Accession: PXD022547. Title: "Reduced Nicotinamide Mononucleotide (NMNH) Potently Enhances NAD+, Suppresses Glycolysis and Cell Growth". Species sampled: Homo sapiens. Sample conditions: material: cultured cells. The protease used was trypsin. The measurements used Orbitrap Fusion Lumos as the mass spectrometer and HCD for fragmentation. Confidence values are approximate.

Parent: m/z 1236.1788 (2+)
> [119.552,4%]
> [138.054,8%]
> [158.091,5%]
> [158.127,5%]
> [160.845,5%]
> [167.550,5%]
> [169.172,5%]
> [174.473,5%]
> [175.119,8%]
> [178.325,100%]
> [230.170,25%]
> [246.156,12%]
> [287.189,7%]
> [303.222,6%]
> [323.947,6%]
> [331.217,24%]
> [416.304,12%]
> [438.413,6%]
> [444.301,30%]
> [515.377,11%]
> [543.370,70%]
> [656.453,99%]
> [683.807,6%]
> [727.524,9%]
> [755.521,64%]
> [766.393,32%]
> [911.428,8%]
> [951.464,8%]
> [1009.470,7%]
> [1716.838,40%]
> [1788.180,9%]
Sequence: [TMT6plex]-TIVLVPSPLGQQQDMIFEAR (0.90)
Calculated mass: 2470.3457 Da
Error: -1.1 ppm
Explained intensity: 71%
Bonds covered: 9 of 19
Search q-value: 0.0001
Species: Homo sapiens
Order taken from the database: P6-Q12, Q13-D14, M15-E18
Fragment ions: 656.453 b4 | 543.370 b3 | 755.521 b5 | 1716.838 y15 | 766.393 y6 | 444.301 b2 | 230.170 tag ion | 331.217 b1 | 416.304 a2 | 246.156 y2 | 515.377 a3 | 727.524 a5 | 175.119 y1 | 1009.470 y8 | 303.222 a1 | 158.091 y1-NH3